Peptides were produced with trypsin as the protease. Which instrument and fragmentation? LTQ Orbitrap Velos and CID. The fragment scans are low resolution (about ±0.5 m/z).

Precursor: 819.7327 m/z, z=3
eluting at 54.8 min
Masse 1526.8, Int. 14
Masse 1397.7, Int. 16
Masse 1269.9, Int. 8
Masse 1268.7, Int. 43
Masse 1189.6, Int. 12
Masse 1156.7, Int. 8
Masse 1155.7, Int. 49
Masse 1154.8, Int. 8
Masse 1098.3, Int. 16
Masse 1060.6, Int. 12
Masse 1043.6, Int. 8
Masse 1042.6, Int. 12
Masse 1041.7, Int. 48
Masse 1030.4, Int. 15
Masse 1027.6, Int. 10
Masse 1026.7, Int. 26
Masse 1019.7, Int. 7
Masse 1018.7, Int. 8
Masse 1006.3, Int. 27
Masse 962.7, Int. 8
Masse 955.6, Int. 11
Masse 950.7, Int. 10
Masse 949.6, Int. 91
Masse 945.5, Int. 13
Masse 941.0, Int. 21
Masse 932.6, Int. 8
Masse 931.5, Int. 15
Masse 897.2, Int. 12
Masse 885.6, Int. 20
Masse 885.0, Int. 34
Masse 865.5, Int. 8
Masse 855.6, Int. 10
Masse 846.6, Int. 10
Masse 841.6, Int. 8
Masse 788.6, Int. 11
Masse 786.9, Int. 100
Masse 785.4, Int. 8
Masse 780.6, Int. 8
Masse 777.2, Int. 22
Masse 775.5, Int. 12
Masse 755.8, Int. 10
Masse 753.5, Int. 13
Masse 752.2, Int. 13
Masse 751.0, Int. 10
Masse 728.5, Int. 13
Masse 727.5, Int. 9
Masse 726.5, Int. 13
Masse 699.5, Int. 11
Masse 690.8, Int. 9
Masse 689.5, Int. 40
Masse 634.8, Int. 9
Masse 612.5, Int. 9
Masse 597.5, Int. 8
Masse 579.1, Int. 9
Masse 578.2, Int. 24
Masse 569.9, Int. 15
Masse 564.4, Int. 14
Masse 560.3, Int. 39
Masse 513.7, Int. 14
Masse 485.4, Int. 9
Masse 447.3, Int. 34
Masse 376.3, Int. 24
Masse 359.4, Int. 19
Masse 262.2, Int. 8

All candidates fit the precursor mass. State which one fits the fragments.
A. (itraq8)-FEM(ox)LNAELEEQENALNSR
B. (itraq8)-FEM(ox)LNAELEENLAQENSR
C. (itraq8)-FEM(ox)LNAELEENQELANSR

C - (itraq8)-FEM(ox)LNAELEENQELANSR. b and y ions matched to peaks: 16 for A, 15 for B and 18 for C.

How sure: 0.99
Ion assignments: {"b13^2+": 949.6, "b7": 1155.7, "b15^2+": 1041.7, "b8": 1268.7, "y6": 689.5, "y5": 560.3, "y4": 447.3, "b12^2+": 885.0, "b14^2+": 1006.3, "b6": 1026.7, "y3": 376.3, "b9": 1397.7, "y8": 931.5, "b10": 1526.8, "b3": 728.5, "y13^2+": 752.2, "y9": 1060.6, "y10": 1189.6, "b9^2+": 699.5, "b5": 955.6, "b6 M+1": 1027.6, "b7 M+1": 1156.7, "y2": 262.2, "b4": 841.6, "b8 M+1": 1269.9, "y8 M+1": 932.6, "y15^2+": 865.5}